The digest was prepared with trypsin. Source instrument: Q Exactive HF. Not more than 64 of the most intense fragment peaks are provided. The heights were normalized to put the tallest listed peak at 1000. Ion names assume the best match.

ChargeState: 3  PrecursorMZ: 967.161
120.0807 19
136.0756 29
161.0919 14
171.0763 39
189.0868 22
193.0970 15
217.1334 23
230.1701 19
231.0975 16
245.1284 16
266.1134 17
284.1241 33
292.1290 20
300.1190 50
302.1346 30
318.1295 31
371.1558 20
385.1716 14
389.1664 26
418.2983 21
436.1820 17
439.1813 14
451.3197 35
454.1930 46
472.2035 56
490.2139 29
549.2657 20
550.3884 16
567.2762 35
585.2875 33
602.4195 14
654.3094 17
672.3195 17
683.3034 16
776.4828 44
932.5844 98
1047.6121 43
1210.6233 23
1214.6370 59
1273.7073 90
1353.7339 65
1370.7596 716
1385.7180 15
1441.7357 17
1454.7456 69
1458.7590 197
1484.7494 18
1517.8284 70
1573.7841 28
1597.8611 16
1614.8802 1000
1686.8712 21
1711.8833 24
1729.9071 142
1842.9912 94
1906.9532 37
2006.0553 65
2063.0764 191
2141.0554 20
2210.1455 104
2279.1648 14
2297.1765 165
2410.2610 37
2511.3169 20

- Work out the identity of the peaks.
  451.3197 y_1 +K[TMTpro] | 550.3884 y_2 +V | 776.4828 y_4 +PE | 932.5844 y_5 +R | 1047.6121 y_6 +D | 1273.7073 y_8 +PE | 1370.7596 y_9 +P | 1517.8284 y_10 +F | 1614.8802 y_11 +P | 1729.9071 y_12 +D | 1842.9912 y_13 +L | 2006.0553 y_14 +Y | 2063.0764 y_15 +G | 2210.1455 y_16 +F | 2297.1765 y_17 +S | 2410.2610 y_18 +L | 2511.3169 y_19 +T | 189.0868 b_2 +ST | 318.1295 b_3 +E | 389.1664 b_4 +A | 490.2139 b_5 +T | 1353.7339 y_9-NH3 | 1597.8611 y_11-NH3 | 1711.8833 y_12-H2O | 2279.1648 y_17-H2O | 171.0763 b_2-H2O | 300.1190 b_3-H2O | 371.1558 b_4-H2O | 472.2035 b_5-H2O | 585.2875 b_6-H2O | 672.3195 b_7-H2O | 161.0919 a_2 | 217.1334 int PF-CO | 231.0975 int TE | 245.1284 int PF | 284.1241 int TEA-H2O | 292.1290 int SFG | 302.1346 int TEA | 439.1813 int PPED | 683.3034 int PFPPED | 120.0807 F immonium | 136.0756 Y immonium

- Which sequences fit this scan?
  STEATLSFGYLDPFPPEDRPEVK[TMTpro]
Posterior probability: 0.99
Next best: none in contention

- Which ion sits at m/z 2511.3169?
  m/z 2511.3169 is labelled y_19, which refers to the last 19 residues (TLSFGYLDPFPPEDRPEVK), charge 1+.

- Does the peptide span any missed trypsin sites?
  No missed cleavages.

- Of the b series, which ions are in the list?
  b2, b3, b4 and b5.